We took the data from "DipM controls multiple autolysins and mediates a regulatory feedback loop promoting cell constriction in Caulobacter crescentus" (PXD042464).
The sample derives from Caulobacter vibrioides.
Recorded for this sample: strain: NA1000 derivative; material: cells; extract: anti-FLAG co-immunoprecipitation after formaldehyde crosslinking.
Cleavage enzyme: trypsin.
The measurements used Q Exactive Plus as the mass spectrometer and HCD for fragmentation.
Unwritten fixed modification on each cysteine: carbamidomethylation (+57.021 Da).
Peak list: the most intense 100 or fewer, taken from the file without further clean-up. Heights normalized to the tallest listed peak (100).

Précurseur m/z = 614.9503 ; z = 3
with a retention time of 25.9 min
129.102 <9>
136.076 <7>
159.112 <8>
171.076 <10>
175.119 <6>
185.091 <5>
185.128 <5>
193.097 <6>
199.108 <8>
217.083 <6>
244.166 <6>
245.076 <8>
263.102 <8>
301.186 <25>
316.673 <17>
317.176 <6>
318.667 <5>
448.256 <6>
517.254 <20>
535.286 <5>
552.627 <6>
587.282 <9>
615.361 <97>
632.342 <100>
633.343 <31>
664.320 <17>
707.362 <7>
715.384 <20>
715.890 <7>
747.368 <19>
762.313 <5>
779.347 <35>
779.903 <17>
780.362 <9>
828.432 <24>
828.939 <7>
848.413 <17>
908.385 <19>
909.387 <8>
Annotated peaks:
244.166: y2 +PK
301.186: y3 +G
448.256: y4 +F
535.286: y5 +S
632.342: y6 +P
316.673: y6++
747.368: y7 +D
848.413: y8 +T
517.254: b4
664.320: b5 +F
779.347: b6 +D
908.385: b7 +E
129.102: y1-H2O
762.313: b6-NH3
185.091: internal PS
217.083: internal ES
245.076: internal DE
263.102: internal FD
317.176: y6++ isotope
633.343: y6 isotope
909.387: b7 isotope
Peptide call: MRQTFDESTDPSFGPK (almost certain, 99%)
Modifications: none; Elemental formula: C79H119N21O28S; Monoisotopic mass: 1841.8254 Da; Mass error: +2.0 ppm; Intensity explained: 59%; Bond coverage: 11 of 15; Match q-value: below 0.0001; From protein: Xaa-pro aminopeptidase (CCNA_01593, A0A0H3C8H0); Measured neutral mass: 1841.829 Da